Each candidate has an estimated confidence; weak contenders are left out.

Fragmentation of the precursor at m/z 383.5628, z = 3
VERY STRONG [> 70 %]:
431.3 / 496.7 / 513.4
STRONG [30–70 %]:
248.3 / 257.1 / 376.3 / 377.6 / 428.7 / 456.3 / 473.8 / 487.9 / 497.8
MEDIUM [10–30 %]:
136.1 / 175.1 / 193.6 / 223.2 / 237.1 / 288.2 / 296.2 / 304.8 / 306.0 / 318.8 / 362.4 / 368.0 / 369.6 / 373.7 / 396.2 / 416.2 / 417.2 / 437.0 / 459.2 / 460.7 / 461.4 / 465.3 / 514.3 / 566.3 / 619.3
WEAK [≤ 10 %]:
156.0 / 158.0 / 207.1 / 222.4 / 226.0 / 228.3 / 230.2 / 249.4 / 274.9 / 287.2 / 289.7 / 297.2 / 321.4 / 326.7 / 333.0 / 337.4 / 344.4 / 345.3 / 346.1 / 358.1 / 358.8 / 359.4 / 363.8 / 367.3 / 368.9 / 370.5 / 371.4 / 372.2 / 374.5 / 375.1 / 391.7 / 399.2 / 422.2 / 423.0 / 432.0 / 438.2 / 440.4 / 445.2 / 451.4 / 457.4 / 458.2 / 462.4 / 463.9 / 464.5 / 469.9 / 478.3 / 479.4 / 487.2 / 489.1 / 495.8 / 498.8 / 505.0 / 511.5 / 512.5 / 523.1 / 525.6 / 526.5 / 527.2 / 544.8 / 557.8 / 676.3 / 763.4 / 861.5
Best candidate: (tmt)-RSYPQLR (prob. 99%)
Modified residues: a TMT 6/10/11-plex tag on the N-terminus
Calculated monoisotopic mass: 1147.6665 Da
Intensity explained: 38%
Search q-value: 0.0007
Source protein: Annexin A1 (ANXA1, P04083)
Observed mass: 1147.667 Da
Order taken from the database: none
Fragment assignments: 136.1 Y immonium; 175.1 y1; 193.6 b1++; 237.1 b2++; 257.1 y4++; 288.2 y2; 318.8 b3++; 377.6 precursor-H2O+++; 399.2 y3-NH3; 416.2 y3; 431.3 b5++; 487.9 b6++; 513.4 y4; 514.3 y4 iso1; 619.3 b3-NH3; 676.3 y5; 763.4 y6; 861.5 b5

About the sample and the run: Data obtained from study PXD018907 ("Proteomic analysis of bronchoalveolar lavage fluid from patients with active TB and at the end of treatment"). The analysed material came from Homo sapiens. Conditions of this sample: material: bronchoalveolar lavage fluid supernatant; mixed groups: active TB pretreatment and end of treatment in one TMT set; extract: albumin and IgG depleted, C18 StageTip fractionated peptides; fraction: fraction 6. The digesting enzyme was trypsin. The instrument was Orbitrap Fusion Lumos, and the fragmentation method was CID. The fragment scans are low resolution (about ±0.5 m/z).